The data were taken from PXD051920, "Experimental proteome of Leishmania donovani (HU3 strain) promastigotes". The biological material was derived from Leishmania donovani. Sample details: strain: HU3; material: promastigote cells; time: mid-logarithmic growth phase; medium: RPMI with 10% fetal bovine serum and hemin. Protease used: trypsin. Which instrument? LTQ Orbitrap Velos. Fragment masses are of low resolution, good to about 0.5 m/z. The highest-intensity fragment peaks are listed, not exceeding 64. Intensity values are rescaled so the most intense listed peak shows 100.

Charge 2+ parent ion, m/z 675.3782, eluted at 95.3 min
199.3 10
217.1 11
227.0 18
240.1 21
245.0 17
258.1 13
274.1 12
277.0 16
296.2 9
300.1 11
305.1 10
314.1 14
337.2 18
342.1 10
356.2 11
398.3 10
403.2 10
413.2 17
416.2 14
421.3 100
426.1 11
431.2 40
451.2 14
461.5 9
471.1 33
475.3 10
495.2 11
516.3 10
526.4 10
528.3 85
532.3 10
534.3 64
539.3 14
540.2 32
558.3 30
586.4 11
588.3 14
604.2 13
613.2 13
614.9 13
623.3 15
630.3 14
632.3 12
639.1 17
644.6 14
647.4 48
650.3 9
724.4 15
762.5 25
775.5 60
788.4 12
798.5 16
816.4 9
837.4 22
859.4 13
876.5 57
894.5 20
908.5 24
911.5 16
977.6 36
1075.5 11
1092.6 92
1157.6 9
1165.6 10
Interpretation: EKDTTQLIFVR
Match probability: 0.99
Modifications: none | Molecular formula: C60H100N16O19 | Error: +5.0 ppm | Source protein: Hypothetical_protein_conserved (CGC20_37080, A0A3S5H506) | Location: 152-162 | Measured neutral mass: 1348.742 Da
Identified fragments: {"274.1": "y2", "421.3": "y3", "534.3": "y4", "647.4": "y5", "775.5": "y6", "876.5": "y7", "977.6": "y8", "1092.6": "y9", "258.1": "b2", "816.4": "b7", "403.2": "y3-H2O", "516.3": "y4-H2O", "240.1": "b2-H2O", "356.2": "b3-NH3", "558.3": "b5-NH3", "798.5": "b7-H2O", "911.5": "b8-H2O", "1157.6": "b10-H2O"}